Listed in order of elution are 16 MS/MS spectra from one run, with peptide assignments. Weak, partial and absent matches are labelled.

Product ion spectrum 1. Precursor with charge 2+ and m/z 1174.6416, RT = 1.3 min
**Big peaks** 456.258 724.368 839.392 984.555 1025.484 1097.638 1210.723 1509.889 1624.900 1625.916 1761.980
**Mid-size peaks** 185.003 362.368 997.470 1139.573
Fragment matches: {"456.258": "y4", "724.368": "b7", "839.392": "b8", "984.555": "y9", "1025.484": "b9", "1097.638": "y10", "1210.723": "y11", "1509.889": "y13", "1624.900": "y14", "1625.916": "y14 iso1", "1761.980": "y15"}
Top candidate: IGSESLHDWIILLNTSIPSPR (90%)

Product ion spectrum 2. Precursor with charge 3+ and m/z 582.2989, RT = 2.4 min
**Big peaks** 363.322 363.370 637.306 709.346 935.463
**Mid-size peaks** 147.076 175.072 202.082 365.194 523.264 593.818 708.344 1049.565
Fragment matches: {"147.076": "a2", "175.072": "b2", "365.194": "internal HLN", "523.264": "y4", "637.306": "y5", "708.344": "y6", "935.463": "y8"}
Top candidate: SSSNIAHLNLANNSFR (90%)

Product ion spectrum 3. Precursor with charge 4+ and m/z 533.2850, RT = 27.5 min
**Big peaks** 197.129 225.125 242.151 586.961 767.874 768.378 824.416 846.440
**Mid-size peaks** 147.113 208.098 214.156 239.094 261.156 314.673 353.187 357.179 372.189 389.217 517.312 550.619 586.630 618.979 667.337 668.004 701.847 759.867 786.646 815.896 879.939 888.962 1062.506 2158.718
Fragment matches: {"147.113": "y1", "214.156": "a2", "225.125": "b2-NH3", "242.151": "b2", "261.156": "y2", "314.673": "y5-H2O²⁺", "357.179": "internal QLD", "372.189": "y3-NH3", "389.217": "y3", "517.312": "y4", "701.847": "y12-NH3²⁺", "767.874": "y13²⁺", "768.378": "y13²⁺ iso1", "815.896": "y14-NH3²⁺", "824.416": "y14²⁺", "846.440": "y7", "879.939": "y15-NH3²⁺", "1062.506": "y9"}
Top candidate: LQLQLDQTKTDAEEKQNK (99%)

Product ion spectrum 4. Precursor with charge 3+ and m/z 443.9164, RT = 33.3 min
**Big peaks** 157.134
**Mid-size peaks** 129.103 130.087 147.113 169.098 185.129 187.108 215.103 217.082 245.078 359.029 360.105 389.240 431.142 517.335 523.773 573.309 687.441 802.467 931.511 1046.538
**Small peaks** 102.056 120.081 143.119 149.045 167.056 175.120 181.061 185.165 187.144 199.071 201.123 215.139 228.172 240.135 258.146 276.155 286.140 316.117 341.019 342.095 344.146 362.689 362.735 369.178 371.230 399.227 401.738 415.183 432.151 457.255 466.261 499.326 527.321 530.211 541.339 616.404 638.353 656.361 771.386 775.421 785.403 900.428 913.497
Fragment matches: {"102.056": "Imm-E", "129.103": "y1-H2O", "130.087": "y1-NH3", "147.113": "y1", "157.134": "a2", "185.129": "b2", "187.108": "internal VD-CO", "215.103": "internal VD", "217.082": "internal DE-CO", "228.172": "internal VK", "245.078": "internal DE", "258.146": "y2-H2O", "276.155": "y2", "286.140": "internal DAV", "316.117": "internal EDA", "342.095": "internal DED-H2O", "344.146": "internal VDE", "360.105": "internal DED", "371.230": "y3-H2O", "389.240": "y3", "399.227": "b4", "401.738": "y7²⁺", "415.183": "internal EDAV", "431.142": "internal DEDA", "457.255": "y8-H2O²⁺", "466.261": "y8²⁺", "499.326": "y4-H2O", "517.335": "y4", "523.773": "y9²⁺", "573.309": "y10²⁺", "616.404": "y5", "687.441": "y6", "802.467": "y7", "913.497": "y8-H2O", "931.511": "y8", "1046.538": "y9"}
Top candidate: AIVDEDAVKLEK (99%)

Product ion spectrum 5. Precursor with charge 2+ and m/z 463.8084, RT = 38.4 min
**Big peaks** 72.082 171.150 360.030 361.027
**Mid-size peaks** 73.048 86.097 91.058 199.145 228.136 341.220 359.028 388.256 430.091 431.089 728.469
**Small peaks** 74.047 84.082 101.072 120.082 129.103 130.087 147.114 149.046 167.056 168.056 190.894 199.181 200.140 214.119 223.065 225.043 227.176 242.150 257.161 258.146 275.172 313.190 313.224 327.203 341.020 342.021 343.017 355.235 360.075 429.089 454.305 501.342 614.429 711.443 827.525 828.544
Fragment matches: {"72.082": "Imm-V", "84.082": "Imm-K-NH3", "86.097": "Imm-L/I", "101.072": "Imm-Q", "129.103": "y1-H2O", "130.087": "y1-NH3", "147.114": "y1", "171.150": "a2", "199.145": "b2", "199.181": "internal LL-CO", "200.140": "internal NL-CO", "214.119": "internal VN", "227.176": "internal LL", "228.136": "internal NL", "242.150": "internal LQ", "257.161": "y2-H2O", "258.146": "y2-NH3", "275.172": "y2", "313.190": "b3", "327.203": "internal VNL", "341.220": "internal NLL", "355.235": "internal LLQ", "388.256": "y3", "454.305": "internal NLLL", "501.342": "y4", "614.429": "y5", "711.443": "y6-NH3", "728.469": "y6"}
Top candidate: VVNLLLQK (99%)

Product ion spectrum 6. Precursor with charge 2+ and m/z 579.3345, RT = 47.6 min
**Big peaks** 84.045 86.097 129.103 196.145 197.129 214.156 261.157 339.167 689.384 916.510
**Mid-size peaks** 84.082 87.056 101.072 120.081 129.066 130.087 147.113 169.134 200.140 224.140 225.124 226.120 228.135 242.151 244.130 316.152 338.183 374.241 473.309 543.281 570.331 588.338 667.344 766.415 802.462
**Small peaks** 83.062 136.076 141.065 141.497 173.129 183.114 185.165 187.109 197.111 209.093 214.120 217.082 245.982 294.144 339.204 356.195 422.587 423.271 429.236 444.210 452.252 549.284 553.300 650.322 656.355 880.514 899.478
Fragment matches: {"84.045": "Imm-Q-NH3", "84.082": "Imm-K-NH3", "86.097": "Imm-L/I", "87.056": "Imm-N", "101.072": "a1", "129.103": "y1-H2O", "130.087": "y1-NH3", "147.113": "y1", "200.140": "internal IN-CO", "214.156": "a2", "217.082": "internal TD", "224.140": "b2-H2O", "225.124": "b2-NH3", "228.135": "internal IN", "242.151": "b2", "244.130": "y2-NH3", "261.157": "y2", "316.152": "internal TDV", "338.183": "b3-H2O", "339.167": "b3-NH3", "356.195": "b3", "374.241": "y3", "429.236": "internal LTDV", "444.210": "internal NLTD", "452.252": "b4-NH3", "473.309": "y4", "553.300": "b5-NH3", "570.331": "b5", "588.338": "y5", "667.344": "b6-H2O", "689.384": "y6", "766.415": "b7-H2O", "802.462": "y7", "899.478": "y8-NH3", "916.510": "y8"}
Top candidate: QINLTDVLNK (99%)

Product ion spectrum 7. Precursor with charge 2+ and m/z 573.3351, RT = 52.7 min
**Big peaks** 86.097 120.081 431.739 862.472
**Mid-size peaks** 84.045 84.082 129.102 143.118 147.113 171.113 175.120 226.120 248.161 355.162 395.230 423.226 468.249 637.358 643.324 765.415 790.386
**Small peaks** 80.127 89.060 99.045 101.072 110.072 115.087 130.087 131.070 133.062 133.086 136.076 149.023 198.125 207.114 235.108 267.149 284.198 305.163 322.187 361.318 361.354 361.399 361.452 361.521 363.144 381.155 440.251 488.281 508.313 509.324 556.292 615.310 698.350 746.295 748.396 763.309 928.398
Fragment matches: {"84.045": "Imm-E-H2O", "84.082": "Imm-K-NH3", "86.097": "Imm-L/I", "101.072": "Imm-Q", "120.081": "Imm-F", "129.102": "y1-H2O", "130.087": "y1-NH3", "143.118": "a2", "147.113": "y1", "171.113": "b2", "198.125": "internal PQ-CO", "226.120": "internal PQ", "248.161": "y2", "284.198": "b3", "355.162": "internal PQE", "395.230": "y3", "423.226": "y7-NH3²⁺", "431.739": "y7²⁺", "468.249": "internal LPQE", "488.281": "y8²⁺", "508.313": "y4", "637.358": "y5", "748.396": "y6-NH3", "765.415": "y6", "862.472": "y7"}
Top candidate: GLLPQEIFTK (99%)

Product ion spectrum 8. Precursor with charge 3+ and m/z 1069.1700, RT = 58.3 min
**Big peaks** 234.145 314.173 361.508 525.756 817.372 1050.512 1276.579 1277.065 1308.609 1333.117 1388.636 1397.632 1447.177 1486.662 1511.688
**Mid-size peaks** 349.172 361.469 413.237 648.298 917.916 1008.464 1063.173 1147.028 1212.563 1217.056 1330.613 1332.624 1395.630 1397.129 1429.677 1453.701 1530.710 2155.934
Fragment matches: {"234.145": "y2", "314.173": "b3", "349.172": "y3", "413.237": "b4", "525.756": "y9²⁺", "1050.512": "y9", "1063.173": "parent-H2O³⁺", "1147.028": "y19²⁺", "1276.579": "y11-H2O", "1332.624": "y22²⁺", "1388.636": "y23-NH3²⁺", "1397.129": "y23²⁺", "1486.662": "b25²⁺"}
Top candidate: ALEVELEEVRDQLEEEEDSRSELEDSK (90%)

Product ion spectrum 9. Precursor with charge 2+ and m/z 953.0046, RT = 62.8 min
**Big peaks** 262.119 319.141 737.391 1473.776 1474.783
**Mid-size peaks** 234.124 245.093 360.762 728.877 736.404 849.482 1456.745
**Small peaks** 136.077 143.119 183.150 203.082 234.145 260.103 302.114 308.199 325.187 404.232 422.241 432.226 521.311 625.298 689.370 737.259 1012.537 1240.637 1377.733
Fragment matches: {"136.077": "Imm-Y", "234.124": "a2", "234.145": "y2", "245.093": "b2-NH3", "262.119": "b2", "302.114": "b3-NH3", "308.199": "internal IPP", "319.141": "b3", "325.187": "internal PLN", "404.232": "a4", "422.241": "internal PPLN", "432.226": "b4", "521.311": "internal PPLNV", "625.298": "y5", "728.877": "y13-NH3²⁺", "737.391": "y13²⁺", "1456.745": "y13-NH3", "1473.776": "y13", "1474.783": "y13 iso1"}
Top candidate: NFGIPPLNVSQLYNNSK (90%)

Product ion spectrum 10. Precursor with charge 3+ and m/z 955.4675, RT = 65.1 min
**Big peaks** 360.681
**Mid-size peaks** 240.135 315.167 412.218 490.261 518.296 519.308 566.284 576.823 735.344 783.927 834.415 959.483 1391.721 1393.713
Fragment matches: {"412.218": "b4", "490.261": "y5", "735.344": "y7", "834.415": "y8", "959.483": "b9"}
Top candidate: SPLNLFDTANGIIGNNNQM(ox)VNMSNAAK (60%)

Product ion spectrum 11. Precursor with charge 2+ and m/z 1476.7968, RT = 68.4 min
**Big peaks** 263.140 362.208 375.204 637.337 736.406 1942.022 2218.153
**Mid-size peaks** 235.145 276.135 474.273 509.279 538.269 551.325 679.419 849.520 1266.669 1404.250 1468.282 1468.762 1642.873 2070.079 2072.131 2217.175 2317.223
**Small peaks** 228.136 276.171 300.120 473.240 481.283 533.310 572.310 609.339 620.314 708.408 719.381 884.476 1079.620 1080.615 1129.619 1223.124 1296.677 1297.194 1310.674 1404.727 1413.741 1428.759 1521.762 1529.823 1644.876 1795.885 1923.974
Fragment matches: {"228.136": "internal QV", "235.145": "a2", "263.140": "b2", "276.135": "internal FQ", "276.171": "internal FK", "300.120": "internal PSD", "362.208": "b3", "375.204": "internal VFQ", "474.273": "internal VFQV", "481.283": "a4", "509.279": "b4", "533.310": "y4-H2O", "538.269": "internal YVFQ", "551.325": "y4", "609.339": "a5", "620.314": "b5-NH3", "637.337": "b5", "679.419": "y5", "708.408": "a6", "719.381": "b6-NH3", "736.406": "b6", "849.520": "y7", "1079.620": "y9", "1080.615": "y9 iso1", "1310.674": "b11", "1428.759": "y11", "1468.282": "parent-NH3²⁺", "1529.823": "y12", "1642.873": "y13", "1923.974": "y16-H2O", "1942.022": "y16", "2070.079": "y17", "2217.175": "y18"}
Top candidate: VYVFQVFKPSDLTYWTEGLKEFKK (99%)

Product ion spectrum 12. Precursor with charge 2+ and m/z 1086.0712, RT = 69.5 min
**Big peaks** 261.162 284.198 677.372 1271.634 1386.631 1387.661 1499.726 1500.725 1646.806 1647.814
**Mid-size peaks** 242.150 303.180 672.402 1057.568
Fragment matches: {"242.150": "internal IQ", "261.162": "internal FL", "284.198": "b3", "303.180": "y2", "672.402": "b6", "677.372": "y5", "1271.634": "y10", "1386.631": "y11", "1499.726": "y12", "1646.806": "y13"}
Top candidate: LGLIQFLDDNEHVNLFQR (90%)

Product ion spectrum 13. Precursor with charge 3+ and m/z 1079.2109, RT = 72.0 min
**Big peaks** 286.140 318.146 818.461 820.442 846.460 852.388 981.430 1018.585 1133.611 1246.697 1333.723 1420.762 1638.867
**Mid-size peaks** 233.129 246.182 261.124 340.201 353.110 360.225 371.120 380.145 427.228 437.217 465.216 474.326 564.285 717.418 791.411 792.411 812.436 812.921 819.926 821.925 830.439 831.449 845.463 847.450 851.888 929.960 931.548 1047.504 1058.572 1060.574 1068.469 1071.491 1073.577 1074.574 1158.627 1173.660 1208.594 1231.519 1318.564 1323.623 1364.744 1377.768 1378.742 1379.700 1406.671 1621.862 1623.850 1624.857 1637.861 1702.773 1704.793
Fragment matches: {"286.140": "b3", "340.201": "internal PNK", "380.145": "internal DTY", "474.326": "y4", "717.418": "y6", "818.461": "y7", "851.888": "b15²⁺", "852.388": "b15²⁺ iso1", "931.548": "y8", "1018.585": "y9", "1133.611": "y10", "1208.594": "b11", "1246.697": "y11", "1323.623": "b12", "1333.723": "y12", "1406.671": "b13-H2O", "1420.762": "y13", "1702.773": "b15"}
Top candidate: GIDVSYSPNKFDTYDLSSLDSITQDTLIK (90%)

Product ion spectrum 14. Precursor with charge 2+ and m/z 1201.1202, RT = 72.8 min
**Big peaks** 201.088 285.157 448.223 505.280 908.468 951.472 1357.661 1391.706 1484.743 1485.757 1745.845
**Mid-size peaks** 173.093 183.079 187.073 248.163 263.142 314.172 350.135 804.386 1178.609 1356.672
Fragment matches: {"173.093": "internal AT", "248.163": "y2", "285.157": "b3", "350.135": "internal DSF", "448.223": "b4", "505.280": "y4", "804.386": "b7", "908.468": "y8", "1356.672": "y12", "1484.743": "y13", "1485.757": "y13 iso1"}
Top candidate: GVQYLNEIKDSFVGAFQWATK (90%)

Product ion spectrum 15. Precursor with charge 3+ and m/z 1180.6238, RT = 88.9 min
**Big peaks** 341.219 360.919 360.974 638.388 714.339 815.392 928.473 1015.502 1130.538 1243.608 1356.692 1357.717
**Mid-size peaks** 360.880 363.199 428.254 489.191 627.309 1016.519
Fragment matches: {"341.219": "b3", "363.199": "y3", "428.254": "b4", "627.309": "y5", "638.388": "b6", "714.339": "y6", "815.392": "y7", "928.473": "y8", "1015.502": "y9", "1130.538": "y10", "1243.608": "y11", "1356.692": "y12"}
Top candidate: NILSPIPQPLDQFSSASSTSLLIDSLTSTYSTR (90%)

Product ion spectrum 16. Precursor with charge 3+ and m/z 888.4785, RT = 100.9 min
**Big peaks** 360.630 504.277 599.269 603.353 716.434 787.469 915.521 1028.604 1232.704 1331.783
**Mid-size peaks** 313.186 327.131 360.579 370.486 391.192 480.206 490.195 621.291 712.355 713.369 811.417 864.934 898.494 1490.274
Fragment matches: {"313.186": "internal IQA", "327.131": "b4-H2O", "391.192": "y3", "490.195": "b5-H2O", "504.277": "y4", "599.269": "internal PGVSEE", "603.353": "y5", "621.291": "b6", "716.434": "y6", "787.469": "y7", "898.494": "y8-NH3", "915.521": "y8", "1028.604": "y9", "1232.704": "y11", "1331.783": "y12"}
Top candidate: ESGAYLPGVSEEIVGFIQALVLTDR (90%)

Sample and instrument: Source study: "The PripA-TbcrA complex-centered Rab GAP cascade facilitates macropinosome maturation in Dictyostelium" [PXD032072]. The sample was taken from Dictyostelium discoideum. The study identifies the PripA-TbcrA complex acting as a Rab GAP cascade during macropinosome maturation in Dictyostelium. Proteins bound to PripA-GFP were pulled down with anti-GFP beads, separated by SDS-PAGE, and each lane was cut into three slices for LC-MS/MS. The digestion used trypsin. Mass spectrometer: Q Exactive. Fragmentation method: HCD.